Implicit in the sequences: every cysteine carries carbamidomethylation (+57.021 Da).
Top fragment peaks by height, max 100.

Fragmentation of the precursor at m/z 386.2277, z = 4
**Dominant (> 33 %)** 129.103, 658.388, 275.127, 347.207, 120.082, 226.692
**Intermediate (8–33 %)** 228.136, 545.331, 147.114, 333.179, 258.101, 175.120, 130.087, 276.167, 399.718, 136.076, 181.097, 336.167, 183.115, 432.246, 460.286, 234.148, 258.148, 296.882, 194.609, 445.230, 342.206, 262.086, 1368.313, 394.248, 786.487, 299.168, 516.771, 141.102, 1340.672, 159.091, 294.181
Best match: HHLGPTLKPTLATR, near certain
PTMs: none; Precursor mass error: -1.4 ppm; From protein: Methyl-CpG-binding domain protein 1 (MBD1, Q9UIS9); Location: 415-428; Organism: Homo sapiens; Observed mass: 1540.882 Da; Residues the ladder does not order: P5-L7, P9-T10
Peak assignments:
  175.120 y1
  194.609 b3++
  275.127 b2
  276.167 y2
  347.207 y3
  445.230 b4
  460.286 y4
  658.388 y6
  786.487 y7

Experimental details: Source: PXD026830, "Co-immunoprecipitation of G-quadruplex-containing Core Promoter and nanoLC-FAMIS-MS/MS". The sample derives from Homo sapiens. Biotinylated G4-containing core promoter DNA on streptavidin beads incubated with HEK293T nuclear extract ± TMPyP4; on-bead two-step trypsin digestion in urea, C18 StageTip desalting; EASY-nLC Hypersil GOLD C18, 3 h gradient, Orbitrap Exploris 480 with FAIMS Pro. Sample conditions: strain: HEK293T; material: nuclear extract; extract: pull-down with biotinylated G4-containing core promoter DNA; treatment: vehicle (DMSO). Proteins were cut into peptides with trypsin. Run on Orbitrap Exploris 480, fragmented with HCD.